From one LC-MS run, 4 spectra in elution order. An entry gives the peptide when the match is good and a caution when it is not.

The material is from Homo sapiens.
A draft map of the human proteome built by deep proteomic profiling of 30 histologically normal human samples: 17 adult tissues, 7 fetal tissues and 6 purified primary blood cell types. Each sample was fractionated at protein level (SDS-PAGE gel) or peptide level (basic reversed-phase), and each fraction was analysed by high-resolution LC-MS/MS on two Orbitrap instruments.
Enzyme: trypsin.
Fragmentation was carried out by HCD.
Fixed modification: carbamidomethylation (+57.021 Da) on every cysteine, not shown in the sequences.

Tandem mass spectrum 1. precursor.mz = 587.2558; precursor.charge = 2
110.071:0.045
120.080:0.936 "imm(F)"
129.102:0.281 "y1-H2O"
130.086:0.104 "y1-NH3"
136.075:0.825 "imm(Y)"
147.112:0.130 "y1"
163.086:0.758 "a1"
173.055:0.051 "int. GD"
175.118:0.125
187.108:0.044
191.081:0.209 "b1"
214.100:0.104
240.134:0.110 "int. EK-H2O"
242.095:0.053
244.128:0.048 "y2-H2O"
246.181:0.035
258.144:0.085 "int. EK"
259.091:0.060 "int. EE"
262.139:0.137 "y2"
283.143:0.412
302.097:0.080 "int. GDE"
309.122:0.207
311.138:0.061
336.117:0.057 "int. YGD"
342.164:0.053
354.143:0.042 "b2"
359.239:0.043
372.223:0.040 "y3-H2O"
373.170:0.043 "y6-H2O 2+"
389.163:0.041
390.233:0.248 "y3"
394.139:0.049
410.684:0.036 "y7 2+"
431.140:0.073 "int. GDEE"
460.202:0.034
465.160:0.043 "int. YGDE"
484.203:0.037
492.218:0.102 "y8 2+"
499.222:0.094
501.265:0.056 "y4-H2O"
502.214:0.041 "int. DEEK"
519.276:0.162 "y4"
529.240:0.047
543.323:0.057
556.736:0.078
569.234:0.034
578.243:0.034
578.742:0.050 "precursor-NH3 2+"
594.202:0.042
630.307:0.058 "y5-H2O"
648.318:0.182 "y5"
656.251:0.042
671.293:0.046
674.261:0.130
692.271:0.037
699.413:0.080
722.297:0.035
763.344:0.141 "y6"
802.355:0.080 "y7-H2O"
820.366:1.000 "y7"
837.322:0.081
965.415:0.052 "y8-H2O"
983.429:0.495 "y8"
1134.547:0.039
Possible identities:
#1 [Carbamyl]-FYGDEEKDK (prob. 99%)
Explained intensity: 75%

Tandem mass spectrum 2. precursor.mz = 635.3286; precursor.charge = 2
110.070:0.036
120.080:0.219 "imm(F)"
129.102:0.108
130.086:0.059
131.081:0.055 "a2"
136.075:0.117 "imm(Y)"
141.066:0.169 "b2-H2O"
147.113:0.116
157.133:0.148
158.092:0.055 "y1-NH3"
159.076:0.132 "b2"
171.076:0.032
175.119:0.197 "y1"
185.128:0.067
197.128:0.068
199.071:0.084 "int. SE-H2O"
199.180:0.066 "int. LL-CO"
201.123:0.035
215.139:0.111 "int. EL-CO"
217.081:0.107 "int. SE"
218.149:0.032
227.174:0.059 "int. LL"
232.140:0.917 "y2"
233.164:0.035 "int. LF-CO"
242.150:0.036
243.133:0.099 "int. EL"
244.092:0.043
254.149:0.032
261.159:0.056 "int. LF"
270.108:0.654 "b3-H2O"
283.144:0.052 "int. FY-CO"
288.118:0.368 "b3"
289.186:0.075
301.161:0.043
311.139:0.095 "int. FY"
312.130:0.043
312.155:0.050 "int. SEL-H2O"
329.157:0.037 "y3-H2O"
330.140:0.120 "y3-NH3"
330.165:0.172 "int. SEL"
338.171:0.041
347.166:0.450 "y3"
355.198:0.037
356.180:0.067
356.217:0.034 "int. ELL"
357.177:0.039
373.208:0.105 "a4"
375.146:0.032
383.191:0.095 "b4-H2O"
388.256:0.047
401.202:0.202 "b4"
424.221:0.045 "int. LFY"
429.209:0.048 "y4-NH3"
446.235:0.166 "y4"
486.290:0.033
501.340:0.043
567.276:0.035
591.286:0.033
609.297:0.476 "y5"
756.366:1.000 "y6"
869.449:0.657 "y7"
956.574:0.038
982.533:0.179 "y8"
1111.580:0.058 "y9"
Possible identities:
#1 ASELLFYVN[Deamidated]GR (prob. 99%)
Explained intensity: 84%

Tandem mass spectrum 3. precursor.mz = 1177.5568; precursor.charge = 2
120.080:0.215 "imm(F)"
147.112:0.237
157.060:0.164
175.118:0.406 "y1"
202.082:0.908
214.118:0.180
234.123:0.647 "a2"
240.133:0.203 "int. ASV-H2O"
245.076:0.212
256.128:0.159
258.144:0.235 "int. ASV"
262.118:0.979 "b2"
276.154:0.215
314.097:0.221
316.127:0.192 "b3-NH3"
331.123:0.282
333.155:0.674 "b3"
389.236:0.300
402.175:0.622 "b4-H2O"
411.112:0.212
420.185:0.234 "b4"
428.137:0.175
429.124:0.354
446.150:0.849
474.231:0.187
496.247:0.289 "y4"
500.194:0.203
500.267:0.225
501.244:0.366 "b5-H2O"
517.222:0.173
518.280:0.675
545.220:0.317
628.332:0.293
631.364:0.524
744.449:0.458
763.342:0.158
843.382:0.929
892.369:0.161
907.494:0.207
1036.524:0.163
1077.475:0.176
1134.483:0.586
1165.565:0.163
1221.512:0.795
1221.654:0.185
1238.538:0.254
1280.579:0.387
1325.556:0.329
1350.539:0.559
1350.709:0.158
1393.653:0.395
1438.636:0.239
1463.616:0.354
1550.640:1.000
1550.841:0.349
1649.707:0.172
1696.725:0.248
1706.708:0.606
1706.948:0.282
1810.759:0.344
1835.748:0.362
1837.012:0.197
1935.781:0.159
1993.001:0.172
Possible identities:
#1 NFASVQGVSLESGSFPSYSAYR with an M+1 precursor (prob. 55%)
#2 NFASVQ[Deamidated]GVSLESGSFPSYSAYR (prob. 5%)
A deamidated peptide is hard to tell from a heavier isotope of the unmodified one.

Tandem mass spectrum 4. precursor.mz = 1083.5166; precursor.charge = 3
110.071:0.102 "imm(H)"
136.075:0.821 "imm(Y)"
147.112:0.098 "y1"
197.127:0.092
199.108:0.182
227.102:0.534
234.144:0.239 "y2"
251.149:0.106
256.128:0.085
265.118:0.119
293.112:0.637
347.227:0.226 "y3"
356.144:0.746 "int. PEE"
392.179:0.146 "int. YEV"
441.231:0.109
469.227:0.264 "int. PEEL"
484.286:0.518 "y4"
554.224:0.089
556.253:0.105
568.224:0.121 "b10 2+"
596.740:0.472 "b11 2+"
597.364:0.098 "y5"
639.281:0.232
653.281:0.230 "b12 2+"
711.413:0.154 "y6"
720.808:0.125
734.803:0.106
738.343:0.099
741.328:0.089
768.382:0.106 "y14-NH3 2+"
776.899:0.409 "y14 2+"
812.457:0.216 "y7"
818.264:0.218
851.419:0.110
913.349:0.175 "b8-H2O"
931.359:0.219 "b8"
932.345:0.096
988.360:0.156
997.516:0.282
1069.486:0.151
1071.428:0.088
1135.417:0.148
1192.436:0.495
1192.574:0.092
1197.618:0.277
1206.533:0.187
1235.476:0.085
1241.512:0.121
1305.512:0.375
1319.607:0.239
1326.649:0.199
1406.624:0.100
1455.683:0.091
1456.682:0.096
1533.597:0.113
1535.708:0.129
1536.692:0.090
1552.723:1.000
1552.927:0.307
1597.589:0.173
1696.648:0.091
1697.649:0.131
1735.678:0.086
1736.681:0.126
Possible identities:
#1 M[Oxidation]GEDMHTIGFGIYEVPEELSGQTNIHLSK (prob. 65%)
#2 MGEDM[Oxidation]HTIGFGIYEVPEELSGQTNIHLSK (prob. 25%)
Positional isomers that this scan does not fully resolve.